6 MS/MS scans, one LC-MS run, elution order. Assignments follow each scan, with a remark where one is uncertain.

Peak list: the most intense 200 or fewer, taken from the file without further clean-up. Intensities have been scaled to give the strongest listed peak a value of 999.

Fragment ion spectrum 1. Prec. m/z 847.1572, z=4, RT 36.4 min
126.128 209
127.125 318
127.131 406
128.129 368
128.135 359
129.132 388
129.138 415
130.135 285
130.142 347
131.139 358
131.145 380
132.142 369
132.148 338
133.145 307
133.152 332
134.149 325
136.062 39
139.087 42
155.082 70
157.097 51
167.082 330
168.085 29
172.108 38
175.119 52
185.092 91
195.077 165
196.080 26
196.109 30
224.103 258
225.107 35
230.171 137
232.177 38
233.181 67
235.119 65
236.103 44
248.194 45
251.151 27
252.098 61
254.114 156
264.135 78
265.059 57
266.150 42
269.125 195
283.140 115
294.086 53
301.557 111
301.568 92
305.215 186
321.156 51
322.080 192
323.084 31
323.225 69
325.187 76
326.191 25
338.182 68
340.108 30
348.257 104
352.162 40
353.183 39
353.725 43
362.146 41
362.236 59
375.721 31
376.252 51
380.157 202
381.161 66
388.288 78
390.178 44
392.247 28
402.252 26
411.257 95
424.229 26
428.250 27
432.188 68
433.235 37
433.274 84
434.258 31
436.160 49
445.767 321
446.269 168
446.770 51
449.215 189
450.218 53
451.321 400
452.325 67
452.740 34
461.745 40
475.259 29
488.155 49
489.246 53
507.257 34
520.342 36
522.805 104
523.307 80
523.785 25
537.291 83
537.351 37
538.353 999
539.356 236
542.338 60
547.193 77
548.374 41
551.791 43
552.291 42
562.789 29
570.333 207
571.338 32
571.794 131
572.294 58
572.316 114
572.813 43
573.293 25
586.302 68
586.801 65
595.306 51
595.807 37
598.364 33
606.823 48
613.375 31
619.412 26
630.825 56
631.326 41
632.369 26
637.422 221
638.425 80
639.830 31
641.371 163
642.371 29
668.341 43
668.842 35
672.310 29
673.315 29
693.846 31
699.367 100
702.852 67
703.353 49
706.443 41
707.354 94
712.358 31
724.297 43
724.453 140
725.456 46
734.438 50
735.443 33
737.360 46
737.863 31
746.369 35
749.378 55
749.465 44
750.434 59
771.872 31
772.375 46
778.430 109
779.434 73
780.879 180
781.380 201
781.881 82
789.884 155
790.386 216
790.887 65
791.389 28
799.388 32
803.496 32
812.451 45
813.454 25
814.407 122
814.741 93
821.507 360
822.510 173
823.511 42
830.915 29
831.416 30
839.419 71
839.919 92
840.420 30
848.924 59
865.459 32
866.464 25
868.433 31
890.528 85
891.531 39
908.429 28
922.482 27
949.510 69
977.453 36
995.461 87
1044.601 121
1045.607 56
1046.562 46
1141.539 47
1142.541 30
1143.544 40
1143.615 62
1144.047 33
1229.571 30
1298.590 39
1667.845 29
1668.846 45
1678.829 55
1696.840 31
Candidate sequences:
- [+304.2071]-GAHAHS[+79.9663]GPTSAGSSSVPSPGQPGS[+79.9663]PSVSK[+304.2071] picked at isotope +2 (50%)
- [+304.2071]-GAHAHSGPT[+79.9663]SAGSSSVPSPGQPGS[+79.9663]PSVSK[+304.2071] picked at isotope +2 (40%)
- [+304.2071]-GAHAHSGPTS[+79.9663]AGSSSVPSPGQPGS[+79.9663]PSVSK[+304.2071] picked at isotope +2 (5%)
The site of the modification is ambiguous.
Organism: Mus musculus | Measured neutral mass: 3384.600 Da (M+2 peak)
Marked peaks (first sequence): 126.128 = tag reporter | 127.125 = tag reporter | 127.131 = tag reporter | 128.129 = tag reporter | 128.135 = tag reporter | 129.132 = tag reporter | 129.138 = tag reporter | 130.135 = tag reporter | 130.142 = tag reporter | 131.139 = tag reporter | 131.145 = tag reporter | 132.142 = tag reporter | 132.148 = tag reporter | 133.145 = tag reporter | 133.152 = tag reporter | 134.149 = tag reporter | 283.140 = PGQ internal | 305.215 = whole tag | 322.080 = S[+79.9663]GP internal | 323.084 = S[+79.9663]GP internal 13C | 353.725 = y4-H2O++ | 362.236 = b1 | 402.252 = y5-H2O++ | 411.257 = y5++ | 424.229 = b6-H3PO4++ | 433.274 = b2 | 445.767 = y6-H3PO4++ | 446.269 = y6-H3PO4++ 13C | 446.770 = y6-H3PO4++ 13C2 | 451.321 = y1 | 452.325 = y1 13C | 452.740 = b7-H3PO4++ | 520.342 = y2-H2O | 522.805 = y8-H3PO4++ | 523.307 = y8-H3PO4++ 13C | 538.353 = y2 | 539.356 = y2 13C | 542.338 = a3 | 551.791 = b9-H3PO4++ | 552.291 = b9-H3PO4++ 13C | 562.789 = y8-H2O++ | 570.333 = b3 | 571.338 = b3 13C | 571.794 = y8++ | 572.294 = y8++ 13C | 595.306 = b10-H3PO4++ | 595.807 = b10-H3PO4++ 13C | 613.375 = a4 | 619.412 = y3-H2O | 630.825 = b11-H3PO4++ | 631.326 = b11-H3PO4++ 13C | 637.422 = y3 | 638.425 = y3 13C | 641.371 = b4 | 642.371 = b4 13C | 702.852 = b13-H3PO4++ | 703.353 = b13-H3PO4++ 13C | 706.443 = y4-H2O | 724.453 = y4 | 725.456 = y4 13C | 746.369 = b14-H3PO4++ | 750.434 = a5 | 778.430 = b5 | 779.434 = b5 13C | 789.884 = b15-H3PO4++ | 790.386 = b15-H3PO4++ 13C | 790.887 = b15-H3PO4++ 13C2 | 791.389 = b15-H3PO4++ 13C3 | 803.496 = y5-H2O | 821.507 = y5 | 822.510 = y5 13C | 823.511 = y5 13C2 | 839.419 = b16-H3PO4++ | 839.919 = b16-H3PO4++ 13C | 840.420 = b16-H3PO4++ 13C2 | 890.528 = y6-H3PO4 | 891.531 = y6-H3PO4 13C | 1044.601 = y8-H3PO4 | 1045.607 = y8-H3PO4 13C

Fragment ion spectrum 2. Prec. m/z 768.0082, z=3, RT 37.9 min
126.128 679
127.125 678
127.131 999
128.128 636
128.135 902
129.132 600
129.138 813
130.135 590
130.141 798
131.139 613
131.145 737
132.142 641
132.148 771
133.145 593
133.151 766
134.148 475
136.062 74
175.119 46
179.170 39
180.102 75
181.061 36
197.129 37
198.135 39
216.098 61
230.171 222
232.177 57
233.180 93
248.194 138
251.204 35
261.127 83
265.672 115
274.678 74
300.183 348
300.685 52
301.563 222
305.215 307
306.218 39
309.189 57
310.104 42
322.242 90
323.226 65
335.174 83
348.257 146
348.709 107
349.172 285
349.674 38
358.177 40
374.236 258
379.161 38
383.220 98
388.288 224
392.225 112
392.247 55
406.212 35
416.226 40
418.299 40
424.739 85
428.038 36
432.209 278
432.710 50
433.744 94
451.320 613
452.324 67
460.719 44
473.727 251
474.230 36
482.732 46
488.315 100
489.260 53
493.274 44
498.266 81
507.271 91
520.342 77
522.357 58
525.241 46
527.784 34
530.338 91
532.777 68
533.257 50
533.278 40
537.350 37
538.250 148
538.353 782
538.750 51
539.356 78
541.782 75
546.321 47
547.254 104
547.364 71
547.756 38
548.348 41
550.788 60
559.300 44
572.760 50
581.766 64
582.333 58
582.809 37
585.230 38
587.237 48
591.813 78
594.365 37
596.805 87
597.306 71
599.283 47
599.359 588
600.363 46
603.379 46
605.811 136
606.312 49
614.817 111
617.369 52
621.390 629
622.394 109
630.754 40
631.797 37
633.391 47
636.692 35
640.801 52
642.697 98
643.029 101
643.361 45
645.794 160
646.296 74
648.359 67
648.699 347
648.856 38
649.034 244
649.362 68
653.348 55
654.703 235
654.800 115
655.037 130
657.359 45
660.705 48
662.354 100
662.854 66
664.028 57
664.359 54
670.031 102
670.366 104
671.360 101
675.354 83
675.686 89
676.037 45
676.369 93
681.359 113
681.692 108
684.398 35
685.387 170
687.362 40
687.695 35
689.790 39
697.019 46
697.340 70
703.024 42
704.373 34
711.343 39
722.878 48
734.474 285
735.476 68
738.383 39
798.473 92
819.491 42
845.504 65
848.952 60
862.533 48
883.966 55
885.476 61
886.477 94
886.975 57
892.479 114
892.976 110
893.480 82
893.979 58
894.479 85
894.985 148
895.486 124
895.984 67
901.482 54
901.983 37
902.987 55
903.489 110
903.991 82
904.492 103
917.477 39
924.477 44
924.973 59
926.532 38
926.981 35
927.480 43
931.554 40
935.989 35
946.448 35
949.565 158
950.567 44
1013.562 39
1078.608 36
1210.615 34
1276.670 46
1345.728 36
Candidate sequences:
- [+304.2071]-S[+79.9663]RS[+79.9663]PS[+79.9663]TESQLM[+15.9949]SK[+304.2071] (20%)
- [+304.2071]-S[+79.9663]RS[+79.9663]PSTES[+79.9663]QLM[+15.9949]SK[+304.2071] (15%)
- [+304.2071]-S[+79.9663]RS[+79.9663]PST[+79.9663]ESQLM[+15.9949]SK[+304.2071] (15%)
- [+304.2071]-SRS[+79.9663]PS[+79.9663]T[+79.9663]ESQLM[+15.9949]SK[+304.2071] (10%)
The site of the modification is ambiguous.
Measured neutral mass: 2301.003 Da
Marked peaks (first sequence): 126.128 = tag reporter | 127.125 = tag reporter | 127.131 = tag reporter | 128.128 = tag reporter | 128.135 = tag reporter | 129.132 = tag reporter | 129.138 = tag reporter | 130.135 = tag reporter | 130.141 = tag reporter | 131.139 = tag reporter | 131.145 = tag reporter | 132.142 = tag reporter | 132.148 = tag reporter | 133.145 = tag reporter | 133.151 = tag reporter | 134.148 = tag reporter | 265.672 = b2-H3PO4++ | 305.215 = whole tag | 306.218 = whole tag 13C | 349.172 = b3-H3PO4++ | 349.674 = b3-H3PO4++ 13C | 451.320 = y1 | 452.324 = y1 13C | 520.342 = y2-H2O | 530.338 = b2-H3PO4 | 538.353 = y2 | 539.356 = y2 13C | 621.390 = y3-CH4SO | 622.394 = y3-CH4SO 13C | 685.387 = y3 | 697.340 = b3-H3PO4 | 734.474 = y4-CH4SO | 735.476 = y4-CH4SO 13C | 798.473 = y4 | 862.533 = y5-CH4SO | 926.532 = y5 | 949.565 = y6-CH4SO | 950.567 = y6-CH4SO 13C | 1013.562 = y6 | 1078.608 = y7-CH4SO

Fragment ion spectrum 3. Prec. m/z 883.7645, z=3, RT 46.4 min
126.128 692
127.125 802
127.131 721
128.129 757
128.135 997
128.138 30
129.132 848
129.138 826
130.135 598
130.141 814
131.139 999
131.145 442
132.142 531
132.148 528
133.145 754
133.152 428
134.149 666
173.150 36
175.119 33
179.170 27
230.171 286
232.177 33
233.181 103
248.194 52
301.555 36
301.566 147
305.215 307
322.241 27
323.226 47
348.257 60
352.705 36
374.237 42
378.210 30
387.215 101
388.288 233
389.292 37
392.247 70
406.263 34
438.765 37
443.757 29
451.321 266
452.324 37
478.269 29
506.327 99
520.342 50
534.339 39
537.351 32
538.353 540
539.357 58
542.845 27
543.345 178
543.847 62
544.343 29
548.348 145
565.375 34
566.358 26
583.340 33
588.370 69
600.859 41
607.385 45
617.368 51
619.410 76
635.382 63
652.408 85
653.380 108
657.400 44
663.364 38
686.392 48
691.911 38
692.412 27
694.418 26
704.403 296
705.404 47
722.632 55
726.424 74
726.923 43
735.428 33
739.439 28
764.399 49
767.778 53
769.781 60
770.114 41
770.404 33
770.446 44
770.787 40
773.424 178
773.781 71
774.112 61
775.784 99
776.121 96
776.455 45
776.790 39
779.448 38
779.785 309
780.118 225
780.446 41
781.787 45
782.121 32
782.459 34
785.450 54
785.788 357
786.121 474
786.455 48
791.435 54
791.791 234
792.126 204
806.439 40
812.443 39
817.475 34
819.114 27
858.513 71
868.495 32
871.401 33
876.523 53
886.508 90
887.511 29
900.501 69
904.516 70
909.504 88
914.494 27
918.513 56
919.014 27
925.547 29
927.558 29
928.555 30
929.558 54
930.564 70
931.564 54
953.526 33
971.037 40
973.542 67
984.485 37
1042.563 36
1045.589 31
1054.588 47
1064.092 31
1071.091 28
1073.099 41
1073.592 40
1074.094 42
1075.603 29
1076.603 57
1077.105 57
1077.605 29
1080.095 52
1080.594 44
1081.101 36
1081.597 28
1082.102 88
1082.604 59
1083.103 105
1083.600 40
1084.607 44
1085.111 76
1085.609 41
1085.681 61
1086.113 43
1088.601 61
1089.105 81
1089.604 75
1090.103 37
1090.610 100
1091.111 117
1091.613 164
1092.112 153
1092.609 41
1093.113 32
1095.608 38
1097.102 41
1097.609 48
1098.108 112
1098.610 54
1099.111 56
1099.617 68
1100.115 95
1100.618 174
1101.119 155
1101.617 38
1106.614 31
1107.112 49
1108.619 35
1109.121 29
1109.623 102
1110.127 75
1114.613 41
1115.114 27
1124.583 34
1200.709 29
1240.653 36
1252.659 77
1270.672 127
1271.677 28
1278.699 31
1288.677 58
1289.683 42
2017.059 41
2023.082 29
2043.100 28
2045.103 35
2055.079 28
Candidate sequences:
- [+304.2071]-SRSS[+79.9663]SIS[+79.9663]S[+79.9663]IDK[+304.2071]DSK[+304.2071] (85%)
- [+304.2071]-SRS[+79.9663]SSIS[+79.9663]S[+79.9663]IDK[+304.2071]DSK[+304.2071] (10%)
The site of the modification is ambiguous.
Theoretical neutral mass: 2648.2682 Da | Organism: Mus musculus | Measured neutral mass: 2648.272 Da
Marked peaks (first sequence): 126.128 = tag reporter | 127.125 = tag reporter | 127.131 = tag reporter | 128.129 = tag reporter | 128.135 = tag reporter | 128.138 = tag reporter | 129.132 = tag reporter | 129.138 = tag reporter | 130.135 = tag reporter | 130.141 = tag reporter | 131.139 = tag reporter | 131.145 = tag reporter | 132.142 = tag reporter | 132.148 = tag reporter | 133.145 = tag reporter | 133.152 = tag reporter | 134.149 = tag reporter | 305.215 = whole tag | 352.705 = b4-H3PO4++ | 392.247 = b1 | 451.321 = y1 | 452.324 = y1 13C | 520.342 = y2-H2O | 534.339 = y4-H2O++ | 538.353 = y2 | 539.357 = y2 13C | 543.345 = y4++ | 543.847 = y4++ 13C | 548.348 = b2 | 600.859 = y5++ | 607.385 = a3 | 617.368 = b3-H2O | 635.382 = b3 | 653.380 = y3 | 657.400 = y6++ | 663.364 = DK[+304.2071]D internal | 691.911 = y7-H3PO4++ | 692.412 = y7-H3PO4++ 13C | 704.403 = b4-H3PO4 | 705.404 = b4-H3PO4 13C | 791.435 = b5-H3PO4 | 871.401 = b5-H2O | 904.516 = b6-H3PO4 | 984.485 = b6-H2O | 1085.681 = y4 | 1200.709 = y5

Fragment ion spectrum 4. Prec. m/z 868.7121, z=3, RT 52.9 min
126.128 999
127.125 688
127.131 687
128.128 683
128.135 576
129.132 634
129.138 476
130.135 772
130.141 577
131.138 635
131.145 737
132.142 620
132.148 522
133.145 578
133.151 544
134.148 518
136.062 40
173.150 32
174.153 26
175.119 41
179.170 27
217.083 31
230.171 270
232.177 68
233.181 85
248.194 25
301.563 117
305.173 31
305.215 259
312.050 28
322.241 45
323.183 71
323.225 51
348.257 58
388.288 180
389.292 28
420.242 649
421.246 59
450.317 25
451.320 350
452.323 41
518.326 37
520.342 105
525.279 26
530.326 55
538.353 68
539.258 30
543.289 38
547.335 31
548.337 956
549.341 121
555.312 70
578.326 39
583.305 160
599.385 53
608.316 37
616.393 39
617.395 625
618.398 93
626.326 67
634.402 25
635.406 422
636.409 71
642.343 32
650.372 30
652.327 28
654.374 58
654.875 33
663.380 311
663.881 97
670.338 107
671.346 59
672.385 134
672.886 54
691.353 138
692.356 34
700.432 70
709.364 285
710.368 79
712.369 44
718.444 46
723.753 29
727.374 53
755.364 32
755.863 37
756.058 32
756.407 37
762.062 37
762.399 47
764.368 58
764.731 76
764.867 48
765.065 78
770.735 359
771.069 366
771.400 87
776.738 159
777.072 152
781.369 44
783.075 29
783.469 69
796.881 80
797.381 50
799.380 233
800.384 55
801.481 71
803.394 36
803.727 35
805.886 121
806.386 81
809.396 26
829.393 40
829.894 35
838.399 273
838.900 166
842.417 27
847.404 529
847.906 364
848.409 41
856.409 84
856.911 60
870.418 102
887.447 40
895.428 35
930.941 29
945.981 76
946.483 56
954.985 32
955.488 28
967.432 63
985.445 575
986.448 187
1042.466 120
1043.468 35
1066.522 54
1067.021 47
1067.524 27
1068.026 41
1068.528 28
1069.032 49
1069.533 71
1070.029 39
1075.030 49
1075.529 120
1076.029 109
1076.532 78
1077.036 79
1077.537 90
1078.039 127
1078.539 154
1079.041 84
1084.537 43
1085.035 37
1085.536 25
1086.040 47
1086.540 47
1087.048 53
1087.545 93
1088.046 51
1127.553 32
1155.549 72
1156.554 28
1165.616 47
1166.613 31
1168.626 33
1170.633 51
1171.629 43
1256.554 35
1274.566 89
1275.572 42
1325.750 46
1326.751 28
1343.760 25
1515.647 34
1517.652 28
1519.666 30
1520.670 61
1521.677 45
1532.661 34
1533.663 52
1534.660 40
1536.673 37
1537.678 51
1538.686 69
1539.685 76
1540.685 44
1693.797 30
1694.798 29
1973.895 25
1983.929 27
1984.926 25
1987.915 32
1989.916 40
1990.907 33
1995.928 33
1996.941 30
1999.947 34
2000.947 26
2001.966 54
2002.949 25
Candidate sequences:
- [+304.2071]-DYSEADGLS[+79.9663]ERT[+79.9663]T[+79.9663]PSK[+304.2071] (98%)
Theoretical neutral mass: 2603.1092 Da | Organism: Mus musculus | Measured neutral mass: 2603.114 Da
Marked peaks: 126.128 = tag reporter | 127.125 = tag reporter | 127.131 = tag reporter | 128.128 = tag reporter | 128.135 = tag reporter | 129.132 = tag reporter | 129.138 = tag reporter | 130.135 = tag reporter | 130.141 = tag reporter | 131.138 = tag reporter | 131.145 = tag reporter | 132.142 = tag reporter | 132.148 = tag reporter | 133.145 = tag reporter | 133.151 = tag reporter | 134.148 = tag reporter | 305.215 = whole tag | 420.242 = b1 | 421.246 = b1 13C | 451.320 = y1 | 452.323 = y1 13C | 520.342 = y2-H2O | 538.353 = y2 | 555.312 = a2 | 583.305 = b2 | 617.395 = y3-H2O | 618.398 = y3-H2O 13C | 635.406 = y3 | 636.409 = y3 13C | 642.343 = a3 | 652.327 = b3-H2O | 670.338 = b3 | 671.346 = b3 13C | 718.444 = y4-H3PO4 | 755.364 = b11-H3PO4++ | 755.863 = b11-H3PO4++ 13C | 781.369 = b4-H2O | 799.380 = b4 | 800.384 = b4 13C | 842.417 = a5 | 870.418 = b5 | 967.432 = b6-H2O | 985.445 = b6 | 986.448 = b6 13C | 1042.466 = b7 | 1043.468 = b7 13C | 1127.553 = a8 | 1155.549 = b8 | 1156.554 = b8 13C

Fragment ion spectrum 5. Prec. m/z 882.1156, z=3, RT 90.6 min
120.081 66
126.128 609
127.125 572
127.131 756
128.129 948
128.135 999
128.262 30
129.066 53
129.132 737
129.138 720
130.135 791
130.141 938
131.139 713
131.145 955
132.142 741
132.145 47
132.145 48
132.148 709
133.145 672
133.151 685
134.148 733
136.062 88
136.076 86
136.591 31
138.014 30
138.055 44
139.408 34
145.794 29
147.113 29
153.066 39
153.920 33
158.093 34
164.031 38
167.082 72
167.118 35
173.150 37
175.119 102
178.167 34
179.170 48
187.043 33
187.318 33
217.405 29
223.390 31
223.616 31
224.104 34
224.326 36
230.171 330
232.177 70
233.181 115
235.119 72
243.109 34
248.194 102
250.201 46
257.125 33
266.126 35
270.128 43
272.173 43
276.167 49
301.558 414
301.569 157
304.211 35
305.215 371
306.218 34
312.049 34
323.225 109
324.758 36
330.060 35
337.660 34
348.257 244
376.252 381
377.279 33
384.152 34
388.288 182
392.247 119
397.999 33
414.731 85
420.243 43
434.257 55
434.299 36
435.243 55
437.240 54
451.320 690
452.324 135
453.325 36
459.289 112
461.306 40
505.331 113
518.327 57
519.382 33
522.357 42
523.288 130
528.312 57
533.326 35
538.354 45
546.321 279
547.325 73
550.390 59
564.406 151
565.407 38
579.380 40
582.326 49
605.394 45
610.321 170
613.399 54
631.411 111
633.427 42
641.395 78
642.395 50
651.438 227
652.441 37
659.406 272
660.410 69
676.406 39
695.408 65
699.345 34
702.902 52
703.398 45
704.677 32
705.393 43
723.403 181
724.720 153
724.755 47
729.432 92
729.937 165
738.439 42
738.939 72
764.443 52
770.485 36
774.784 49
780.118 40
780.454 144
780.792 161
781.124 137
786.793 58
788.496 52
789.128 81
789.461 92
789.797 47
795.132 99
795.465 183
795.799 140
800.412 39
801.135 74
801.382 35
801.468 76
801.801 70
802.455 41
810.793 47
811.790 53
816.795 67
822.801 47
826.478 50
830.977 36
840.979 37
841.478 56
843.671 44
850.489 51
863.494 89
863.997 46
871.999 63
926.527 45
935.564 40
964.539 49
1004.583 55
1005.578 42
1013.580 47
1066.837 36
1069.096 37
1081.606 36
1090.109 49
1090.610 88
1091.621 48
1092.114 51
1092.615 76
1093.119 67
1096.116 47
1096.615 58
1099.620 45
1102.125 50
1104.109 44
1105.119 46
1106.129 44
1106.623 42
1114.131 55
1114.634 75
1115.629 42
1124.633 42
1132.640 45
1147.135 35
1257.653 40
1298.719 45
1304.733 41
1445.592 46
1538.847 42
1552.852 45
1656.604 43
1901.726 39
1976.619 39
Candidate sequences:
- [+304.2071]-AM[+15.9949]SIPTS[+79.9663]PTRVS[+79.9663]FHSIK[+304.2071] picked at isotope +1 (55%)
- [+304.2071]-AM[+15.9949]SIPTS[+79.9663]PT[+79.9663]RVSFHSIK[+304.2071] picked at isotope +1 (15%)
- [+304.2071]-AM[+15.9949]SIPT[+79.9663]S[+79.9663]PTRVSFHSIK[+304.2071] picked at isotope +1 (10%)
- [+304.2071]-AM[+15.9949]SIPT[+79.9663]SPTRVS[+79.9663]FHSIK[+304.2071] picked at isotope +1 (10%)
The site of the modification is ambiguous.
Organism: Mus musculus | Measured neutral mass: 2643.325 Da (M+1 peak)
Marked peaks (first sequence): 120.081 = immonium F | 126.128 = tag reporter | 127.125 = tag reporter | 127.131 = tag reporter | 128.129 = tag reporter | 128.135 = tag reporter | 129.132 = tag reporter | 129.138 = tag reporter | 130.135 = tag reporter | 130.141 = tag reporter | 131.139 = tag reporter | 131.145 = tag reporter | 132.142 = tag reporter | 132.145 = tag reporter | 132.145 = tag reporter | 132.148 = tag reporter | 133.145 = tag reporter | 133.151 = tag reporter | 134.148 = tag reporter | 305.215 = whole tag | 306.218 = whole tag 13C | 348.257 = a1 | 376.252 = b1 | 451.320 = y1 | 452.324 = y1 13C | 453.325 = y1 13C2 | 459.289 = b2-CH4SO | 523.288 = b2 | 546.321 = b3-CH4SO | 547.325 = b3-CH4SO 13C | 564.406 = y2 | 565.407 = y2 13C | 582.326 = a3 | 610.321 = b3 | 633.427 = y3-H2O | 651.438 = y3 | 652.441 = y3 13C | 659.406 = b4-CH4SO | 660.410 = b4-CH4SO 13C | 695.408 = a4 | 705.393 = b4-H2O | 723.403 = b4 | 729.432 = y10-H3PO4++ | 729.937 = y10-H3PO4++ 13C | 770.485 = y4-H2O | 788.496 = y4 | 935.564 = y5 | 1004.583 = y6-H3PO4 | 1005.578 = y6-H3PO4 13C

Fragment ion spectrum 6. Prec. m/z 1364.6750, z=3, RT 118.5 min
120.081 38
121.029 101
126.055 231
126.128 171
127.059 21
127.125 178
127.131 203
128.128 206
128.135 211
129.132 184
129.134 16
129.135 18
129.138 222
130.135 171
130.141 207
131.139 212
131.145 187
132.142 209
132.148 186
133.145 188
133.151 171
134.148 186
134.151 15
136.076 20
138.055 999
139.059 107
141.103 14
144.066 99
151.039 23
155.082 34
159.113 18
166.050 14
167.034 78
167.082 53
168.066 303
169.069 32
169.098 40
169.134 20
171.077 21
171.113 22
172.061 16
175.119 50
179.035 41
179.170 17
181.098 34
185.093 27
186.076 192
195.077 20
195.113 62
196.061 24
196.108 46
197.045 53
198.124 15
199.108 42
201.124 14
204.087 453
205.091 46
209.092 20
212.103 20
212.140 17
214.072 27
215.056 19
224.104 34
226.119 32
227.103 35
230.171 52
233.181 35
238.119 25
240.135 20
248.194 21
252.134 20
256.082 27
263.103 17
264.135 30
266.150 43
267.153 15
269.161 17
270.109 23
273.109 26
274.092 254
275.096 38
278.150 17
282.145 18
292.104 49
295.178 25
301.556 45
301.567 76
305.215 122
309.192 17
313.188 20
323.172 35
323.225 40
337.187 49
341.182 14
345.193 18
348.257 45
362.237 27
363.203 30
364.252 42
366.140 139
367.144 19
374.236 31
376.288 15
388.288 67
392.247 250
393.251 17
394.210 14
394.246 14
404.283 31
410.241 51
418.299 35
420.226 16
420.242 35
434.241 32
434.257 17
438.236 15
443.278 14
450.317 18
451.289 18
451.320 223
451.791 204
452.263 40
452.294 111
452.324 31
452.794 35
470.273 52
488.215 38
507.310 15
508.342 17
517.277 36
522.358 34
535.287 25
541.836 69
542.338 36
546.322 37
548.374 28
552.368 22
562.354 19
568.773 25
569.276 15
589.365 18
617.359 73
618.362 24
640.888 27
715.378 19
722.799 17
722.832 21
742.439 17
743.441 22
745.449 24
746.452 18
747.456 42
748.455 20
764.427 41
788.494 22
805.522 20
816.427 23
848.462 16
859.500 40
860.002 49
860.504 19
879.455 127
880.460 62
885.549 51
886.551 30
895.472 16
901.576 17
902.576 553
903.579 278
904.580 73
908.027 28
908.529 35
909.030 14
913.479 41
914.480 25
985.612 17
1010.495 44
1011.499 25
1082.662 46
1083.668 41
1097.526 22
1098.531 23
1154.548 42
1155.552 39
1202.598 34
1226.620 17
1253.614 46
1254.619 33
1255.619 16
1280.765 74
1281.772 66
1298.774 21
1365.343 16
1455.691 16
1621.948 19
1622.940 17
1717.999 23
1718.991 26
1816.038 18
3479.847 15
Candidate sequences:
- [+304.2071]-SPGAFDMSGVGGSLAESVGS[+79.9663]PPPAATPTPT[+79.9663]PPTRK[+304.2071] picked at isotope +2 (50%)
- [+304.2071]-SPGAFDMSGVGGS[+79.9663]LAESVGSPPPAATPTPT[+79.9663]PPTRK[+304.2071] picked at isotope +2 (25%)
- [+304.2071]-SPGAFDMSGVGGSLAES[+79.9663]VGSPPPAATPTPT[+79.9663]PPTRK[+304.2071] picked at isotope +2 (15%)
The site of the modification is ambiguous.
Organism: Mus musculus | Measured neutral mass: 4091.003 Da (M+2 peak)
Marked peaks (first sequence): 120.081 = immonium F | 126.128 = tag reporter | 127.125 = tag reporter | 127.131 = tag reporter | 128.128 = tag reporter | 128.135 = tag reporter | 129.132 = tag reporter | 129.134 = tag reporter | 129.135 = tag reporter | 129.138 = tag reporter | 130.135 = tag reporter | 130.141 = tag reporter | 131.139 = tag reporter | 131.145 = tag reporter | 132.142 = tag reporter | 132.148 = tag reporter | 133.145 = tag reporter | 133.151 = tag reporter | 134.148 = tag reporter | 134.151 = tag reporter | 226.119 = PGA internal | 240.135 = PAA internal | 266.150 = PPA internal | 267.153 = PPA internal 13C | 305.215 = whole tag | 337.187 = PPAA internal | 341.182 = PAAT internal | 363.203 = PPPA internal | 364.252 = a1 | 392.247 = b1 | 393.251 = b1 13C | 434.241 = PPPAA internal | 438.236 = PPAAT internal | 443.278 = y5-NH3++ | 451.320 = y1 | 451.791 = y5++ | 452.263 = PPTR internal | 452.294 = y5++ 13C | 452.794 = y5++ 13C2 | 488.215 = PGAFD internal | 535.287 = PPPAAT internal | 541.836 = y7-H3PO4++ | 542.338 = y7-H3PO4++ 13C | 546.322 = b3 | 589.365 = a4 | 617.359 = b4 | 618.362 = b4 13C | 640.888 = y9-H3PO4++ | 764.427 = b5 | 788.494 = y4-NH3 | 805.522 = y4 | 859.500 = y14-H3PO4++ | 860.002 = y14-H3PO4++ 13C | 860.504 = y14-H3PO4++ 13C2 | 879.455 = b6 | 880.460 = b6 13C | 885.549 = y5-NH3 | 886.551 = y5-NH3 13C | 902.576 = y5 | 903.579 = y5 13C | 904.580 = y5 13C2 | 908.027 = y15-H3PO4++ | 908.529 = y15-H3PO4++ 13C | 909.030 = y15-H3PO4++ 13C2 | 985.612 = y6-H3PO4 | 1010.495 = b7 | 1011.499 = b7 13C | 1082.662 = y7-H3PO4 | 1083.668 = y7-H3PO4 13C | 1097.526 = b8 | 1098.531 = b8 13C | 1154.548 = b9 | 1155.552 = b9 13C | 1253.614 = b10 | 1254.619 = b10 13C | 1255.619 = b10 13C2 | 1280.765 = y9-H3PO4 | 1281.772 = y9-H3PO4 13C | 1717.999 = y14-H3PO4 | 1718.991 = y14-H3PO4 13C

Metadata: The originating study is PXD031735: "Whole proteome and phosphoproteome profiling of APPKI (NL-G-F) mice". The sample was obtained from Mus musculus. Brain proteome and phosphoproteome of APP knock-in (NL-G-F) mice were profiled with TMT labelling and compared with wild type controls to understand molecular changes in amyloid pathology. Experimental condition: material: brain. Peptides were generated by digestion with trypsin. Note that the data were acquired on Q Exactive HF with HCD fragmentation.